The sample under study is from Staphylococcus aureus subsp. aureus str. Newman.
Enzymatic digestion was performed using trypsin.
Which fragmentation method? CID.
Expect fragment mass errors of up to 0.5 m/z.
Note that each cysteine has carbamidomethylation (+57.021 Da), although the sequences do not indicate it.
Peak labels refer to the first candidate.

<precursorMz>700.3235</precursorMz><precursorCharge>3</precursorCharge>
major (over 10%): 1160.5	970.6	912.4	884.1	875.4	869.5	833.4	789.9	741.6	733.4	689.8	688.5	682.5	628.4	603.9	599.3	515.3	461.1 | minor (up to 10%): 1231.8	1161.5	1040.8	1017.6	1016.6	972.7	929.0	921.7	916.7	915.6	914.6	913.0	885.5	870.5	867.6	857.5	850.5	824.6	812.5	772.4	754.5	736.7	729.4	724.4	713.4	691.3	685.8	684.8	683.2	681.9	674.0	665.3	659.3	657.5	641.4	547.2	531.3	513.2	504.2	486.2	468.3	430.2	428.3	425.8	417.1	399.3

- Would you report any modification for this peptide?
  Yes, list a heavy SILAC label on R19.

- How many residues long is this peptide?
  19 residues long.

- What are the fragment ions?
  599.3 is y_4, 713.4 is y_5, 850.5 is y_6, 461.1 is y_7^2, 547.2 is y_9^2, 603.9 is y_10^2, 689.8 is y_12^2, 733.4 is y_13^2, 789.9 is y_14^2, 833.4 is y_15^2, 884.1 is y_16^2, 912.4 is y_17^2, 417.1 is b_4-17, 1160.5 is b_12-18

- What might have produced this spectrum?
  QFGTSISGDLGDAHNWNNR[Label:13C(6)15N(4)] (near certain)

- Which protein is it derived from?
  N-acetylmuramoyl-L-alanine amidase domain protein (NWMN_2543, A0A0H3KJ61), residues 523 to 541.

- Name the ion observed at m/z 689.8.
  Identity of m/z 689.8: y_12^2 - the last 12 residues (GDLGDAHNWNNR), charge 2+.

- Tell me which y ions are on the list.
  y4, y5, y6, y7, y9, y10, y12, y13, y14, y15, y16 and y17.

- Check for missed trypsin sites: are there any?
  No.